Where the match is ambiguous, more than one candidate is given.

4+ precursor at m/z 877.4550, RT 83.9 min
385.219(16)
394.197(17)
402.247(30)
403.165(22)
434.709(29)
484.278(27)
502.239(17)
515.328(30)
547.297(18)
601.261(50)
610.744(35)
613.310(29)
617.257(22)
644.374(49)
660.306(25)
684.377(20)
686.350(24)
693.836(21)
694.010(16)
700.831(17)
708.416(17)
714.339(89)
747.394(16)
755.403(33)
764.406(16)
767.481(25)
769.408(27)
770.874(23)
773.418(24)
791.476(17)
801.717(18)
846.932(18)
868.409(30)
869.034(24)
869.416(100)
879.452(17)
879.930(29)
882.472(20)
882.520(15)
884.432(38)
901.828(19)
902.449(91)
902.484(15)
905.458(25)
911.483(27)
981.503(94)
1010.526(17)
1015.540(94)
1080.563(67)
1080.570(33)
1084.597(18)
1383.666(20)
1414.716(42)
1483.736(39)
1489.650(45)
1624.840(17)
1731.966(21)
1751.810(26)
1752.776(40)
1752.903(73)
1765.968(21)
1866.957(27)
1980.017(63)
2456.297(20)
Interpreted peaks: 402.247 (y3 +LNR); 515.328 (y4 +L); 644.374 (y5 +E); 773.418 (y6 +E); 902.449 (y7 +E); 1015.540 (y8 +L); 1414.716 (y12); 764.406 (y13(2+) +I); 601.261 (b5); 714.339 (b6 +I); 868.409 (b8 +PG); 434.709 (b8(2+)); 981.503 (b9 +L); 1080.570 (b10 +V); 1383.666 (b13 +MDG); 905.458 (b17(2+)); 1866.957 (b18 +G); 1980.017 (b19 +I); 385.219 (y3-NH3); 755.403 (y6-H2O); 884.432 (y7-H2O); 686.350 (a6); 403.165 (internal-VMDG)
Sequences that fit: {"VRDDDIPGLVMDGVVDLGIIGENVLEEELLNR": "99%"}
Modified residues: none | Calculated monoisotopic mass: 3505.7974 Da | Error: -1.9 ppm | Share of listed intensity explained: 47% | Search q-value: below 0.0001 | Measured neutral mass: 3505.791 Da

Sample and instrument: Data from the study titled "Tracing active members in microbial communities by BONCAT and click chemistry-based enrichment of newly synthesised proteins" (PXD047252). The study's record names Saccharomyces cerevisiae and Escherichia coli str. K-12 substr. W3110. The peptides come from proteins digested with trypsin. Spectrometer: Bruker Daltonics timsTOF series.